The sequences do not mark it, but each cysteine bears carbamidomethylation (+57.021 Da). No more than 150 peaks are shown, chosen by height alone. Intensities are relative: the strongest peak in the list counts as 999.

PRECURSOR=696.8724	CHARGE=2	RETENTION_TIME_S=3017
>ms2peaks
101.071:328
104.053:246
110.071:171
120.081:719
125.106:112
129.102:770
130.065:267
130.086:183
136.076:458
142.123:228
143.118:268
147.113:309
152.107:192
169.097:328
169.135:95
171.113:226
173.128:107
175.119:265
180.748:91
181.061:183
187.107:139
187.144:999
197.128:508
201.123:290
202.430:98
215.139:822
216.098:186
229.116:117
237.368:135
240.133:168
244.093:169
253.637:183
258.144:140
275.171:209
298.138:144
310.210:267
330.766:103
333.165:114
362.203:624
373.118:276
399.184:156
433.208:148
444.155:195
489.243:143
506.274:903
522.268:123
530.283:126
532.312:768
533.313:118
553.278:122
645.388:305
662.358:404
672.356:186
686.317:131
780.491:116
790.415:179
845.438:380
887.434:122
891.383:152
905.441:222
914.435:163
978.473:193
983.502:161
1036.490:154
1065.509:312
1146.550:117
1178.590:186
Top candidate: LTLSDW(+31.99)IGISQK (prob. 90%)
PTMs: dioxidation on W6
Chemical formula: C62H101N15O21
Monoisotopic mass: 1391.7296 Da
Intensity explained: 43%
Backbone bonds with an ion: 9 of 11
From protein: Carbon starvation protein CstA (HMP0721_0156, E6MDS3)
Protein's organism: Pseudoramibacter alactolyticus
Ion assignments: {"101.071": "Q immonium", "129.102": "y1-H2O", "130.086": "y1-NH3", "147.113": "y1", "187.144": "a2", "197.128": "b2-H2O", "215.139": "b2", "258.144": "y2-NH3", "275.171": "y2", "310.210": "b3-H2O", "362.203": "y3", "530.283": "b5", "532.312": "y5", "533.313": "y5 isotope", "645.388": "y6", "845.438": "y7-H2O", "978.473": "y8", "1065.509": "y9", "1178.590": "y10"}

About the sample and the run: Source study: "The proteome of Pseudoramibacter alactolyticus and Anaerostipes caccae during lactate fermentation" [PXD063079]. The study covers Anaerostipes caccae and Pseudoramibacter alactolyticus. The sample: material: cells; time: mid-exponential phase. Digestion enzyme: trypsin. Spectra were acquired by HCD fragmentation; the instrument was Q Exactive.